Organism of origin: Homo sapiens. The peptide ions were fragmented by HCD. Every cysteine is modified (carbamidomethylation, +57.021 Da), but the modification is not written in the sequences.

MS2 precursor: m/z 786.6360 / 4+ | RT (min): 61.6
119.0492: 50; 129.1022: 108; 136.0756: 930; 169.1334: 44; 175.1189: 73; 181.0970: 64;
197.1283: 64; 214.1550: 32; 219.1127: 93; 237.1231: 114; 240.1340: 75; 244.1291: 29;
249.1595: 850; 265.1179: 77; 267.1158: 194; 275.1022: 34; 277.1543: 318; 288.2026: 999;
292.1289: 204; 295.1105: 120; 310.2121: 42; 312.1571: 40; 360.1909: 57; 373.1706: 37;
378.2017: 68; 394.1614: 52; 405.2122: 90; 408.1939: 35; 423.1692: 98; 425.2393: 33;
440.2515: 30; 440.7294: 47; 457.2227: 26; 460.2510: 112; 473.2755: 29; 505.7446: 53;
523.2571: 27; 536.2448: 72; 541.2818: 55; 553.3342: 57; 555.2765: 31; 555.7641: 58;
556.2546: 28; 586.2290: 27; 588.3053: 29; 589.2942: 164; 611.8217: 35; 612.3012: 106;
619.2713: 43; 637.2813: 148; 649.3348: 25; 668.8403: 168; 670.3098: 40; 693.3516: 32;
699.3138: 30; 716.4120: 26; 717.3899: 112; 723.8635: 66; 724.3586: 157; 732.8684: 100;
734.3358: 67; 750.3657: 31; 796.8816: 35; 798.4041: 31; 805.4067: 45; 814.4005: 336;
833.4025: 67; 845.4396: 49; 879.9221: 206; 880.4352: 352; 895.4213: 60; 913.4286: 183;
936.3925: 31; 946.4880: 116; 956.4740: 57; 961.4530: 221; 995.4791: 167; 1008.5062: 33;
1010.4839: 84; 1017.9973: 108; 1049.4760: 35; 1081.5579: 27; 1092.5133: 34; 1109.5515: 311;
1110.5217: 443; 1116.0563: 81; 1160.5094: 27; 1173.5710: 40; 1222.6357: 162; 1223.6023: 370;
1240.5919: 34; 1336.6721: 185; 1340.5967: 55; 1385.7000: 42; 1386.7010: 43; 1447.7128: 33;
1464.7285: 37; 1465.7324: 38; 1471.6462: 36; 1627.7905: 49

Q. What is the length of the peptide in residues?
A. Peptide length = 25 residues.

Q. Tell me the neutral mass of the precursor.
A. Using (m/z − 1.00728) × 4, the mass is 3142.515 Da.

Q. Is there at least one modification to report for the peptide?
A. Modifications to report: none.

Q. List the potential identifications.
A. YITYEKDPVLYMYQLLDDYKEGDLR
Est. probability: 0.99

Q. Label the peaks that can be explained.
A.
175.1189: y1
288.2026: y2
460.2510: y4
589.2942: y5
717.3899: y6
440.7294: y7^2+
995.4791: y8
612.3012: y10^2+
1336.6721: y11
668.8403: y11^2+
1464.7285: y12
732.8684: y12^2+
1627.7905: y13
814.4005: y13^2+
879.9221: y14^2+
961.4530: y15^2+
1017.9973: y16^2+
1116.0563: y18^2+
1173.5710: y19^2+
956.4740: y23^3+
277.1543: b2
378.2017: b3
670.3098: b5
798.4041: b6
913.4286: b7
457.2227: b7^2+
1010.4839: b8
505.7446: b8^2+
1109.5515: b9
555.2765: b9^2+
1222.6357: b10
611.8217: b10^2+
1385.7000: b11
693.3516: b11^2+
1447.7128: y12-NH3
723.8635: y12-H2O^2+
724.3586: y12-NH3^2+
360.1909: b3-H2O
523.2571: b4-H2O
750.3657: b12-NH3^2+
1008.5062: b16-H2O^2+
249.1595: a2
1081.5579: a9
169.1334: int PV-CO
197.1283: int PV
237.1231: int TY-CO
244.1291: int KD
265.1179: int TY
267.1158: int YM-CO
292.1289: int YQ
295.1105: int YM
310.2121: int PVL
312.1571: int DPV
373.1706: int EKD
394.1614: int TYE
405.2122: int YQL
408.1939: int LYM
423.1692: int MYQ
425.2393: int DPVL
440.2515: int KDPV
473.2755: int PVLY
586.2290: int YMYQ
136.0756: immonium Y
1386.7010: b11 M+1
1465.7324: y12 M+1

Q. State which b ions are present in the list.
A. b2, b3, b5, b6, b7, b8, b9, b10 and b11.

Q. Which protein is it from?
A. Spindlin-2A (SPIN2A, Q99865), residues 163 to 187 (shared; other genes: 2).

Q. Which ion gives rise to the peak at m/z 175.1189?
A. Peak m/z 175.1189 -> y1: the last residue (R), charge 1+.

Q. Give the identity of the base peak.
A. The m/z 288.2026 peak is y2, meaning the last 2 residues (LR), charge 1+.